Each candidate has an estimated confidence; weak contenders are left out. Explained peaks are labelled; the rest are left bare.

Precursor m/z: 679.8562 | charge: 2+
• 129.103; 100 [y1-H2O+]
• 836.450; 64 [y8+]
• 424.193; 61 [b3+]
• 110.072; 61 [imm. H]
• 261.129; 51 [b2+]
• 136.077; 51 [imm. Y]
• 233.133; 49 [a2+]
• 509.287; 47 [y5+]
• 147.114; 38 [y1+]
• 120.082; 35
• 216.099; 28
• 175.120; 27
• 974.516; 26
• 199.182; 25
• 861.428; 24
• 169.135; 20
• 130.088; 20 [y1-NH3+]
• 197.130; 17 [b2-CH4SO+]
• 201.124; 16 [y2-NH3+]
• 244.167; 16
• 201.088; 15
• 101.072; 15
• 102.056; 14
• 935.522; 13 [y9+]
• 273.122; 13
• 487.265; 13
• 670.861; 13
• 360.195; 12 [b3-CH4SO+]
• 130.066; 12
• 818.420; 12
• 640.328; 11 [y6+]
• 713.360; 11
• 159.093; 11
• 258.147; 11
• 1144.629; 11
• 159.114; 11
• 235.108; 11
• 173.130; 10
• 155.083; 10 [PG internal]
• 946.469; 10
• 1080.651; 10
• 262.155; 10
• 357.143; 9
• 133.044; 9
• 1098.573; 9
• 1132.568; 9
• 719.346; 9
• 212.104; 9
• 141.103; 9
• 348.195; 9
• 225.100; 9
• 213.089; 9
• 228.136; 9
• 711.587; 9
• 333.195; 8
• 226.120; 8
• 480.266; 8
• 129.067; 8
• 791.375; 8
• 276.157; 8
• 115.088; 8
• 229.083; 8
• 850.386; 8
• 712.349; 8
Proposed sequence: M(ox)LYVPVMPGHAK
Est. probability: 99%
Molecular formula: C62H99N15O15S2
Calculated monoisotopic mass: 1357.6886 Da
Bonds covered: 6 of 11
From protein: Ubiquitin-like modifier-activating enzyme 6 (UBA6, A0AVT1)
Residues: 992-1003
Residues whose order the peaks leave open: M1-L2, P5-V6, P8-A11

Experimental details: Sample species: Homo sapiens. The protease here was trypsin. Fragmented by HCD.